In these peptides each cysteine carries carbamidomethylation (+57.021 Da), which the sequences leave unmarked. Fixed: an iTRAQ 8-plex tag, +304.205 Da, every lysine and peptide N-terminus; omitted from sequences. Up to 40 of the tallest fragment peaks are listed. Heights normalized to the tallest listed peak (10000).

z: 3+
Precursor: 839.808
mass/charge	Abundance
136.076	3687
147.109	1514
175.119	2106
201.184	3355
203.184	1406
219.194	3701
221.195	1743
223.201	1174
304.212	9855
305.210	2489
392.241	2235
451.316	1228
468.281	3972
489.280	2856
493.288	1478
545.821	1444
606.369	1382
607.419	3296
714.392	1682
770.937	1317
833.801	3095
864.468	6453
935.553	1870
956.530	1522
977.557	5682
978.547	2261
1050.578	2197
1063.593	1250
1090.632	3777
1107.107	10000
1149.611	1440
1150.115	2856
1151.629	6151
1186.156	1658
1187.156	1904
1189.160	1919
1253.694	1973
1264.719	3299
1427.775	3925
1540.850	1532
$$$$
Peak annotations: 136.076 (imm. Y), 175.119 (y1), 304.212 (y2 2+), 305.210 (intact tag), 392.241 (b1), 468.281 (y5 2+), 493.288 (b2), 606.369 (b3), 607.419 (y2), 714.392 (y9 2+), 770.937 (y10 2+), 833.801 (p-H2O 3+), 864.468 (b6), 935.553 (y5), 956.530 (y14 2+), 977.557 (b7), 1050.578 (y6), 1063.593 (y16 2+), 1090.632 (b8), 1151.629 (y7), 1253.694 (b9), 1264.719 (y8), 1427.775 (y9), 1540.850 (y10)
Sequences that fit:
* STLSGNILYLTDNVDKR	very high, 99%
Modified residues: only the fixed ones
Calculated mass: 2516.4060 Da
Explained intensity: 65%
Bonds covered: 12 of 16
Protein match: Tr-type G domain-containing protein (PTTT1_LOCUS52612, A0A8J9TNN1)
Protein's organism: Phaeodactylum tricornutum
Precursor neutral mass: 2516.402 Da
Residues the ladder does not order: S4-N6, N13-D15

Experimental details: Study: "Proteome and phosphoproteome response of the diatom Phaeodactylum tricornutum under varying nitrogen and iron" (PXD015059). Organism(s): Phaeodactylum tricornutum. Sample details: material: cells. The protease here was trypsin. MS instrument: LTQ Orbitrap Velos.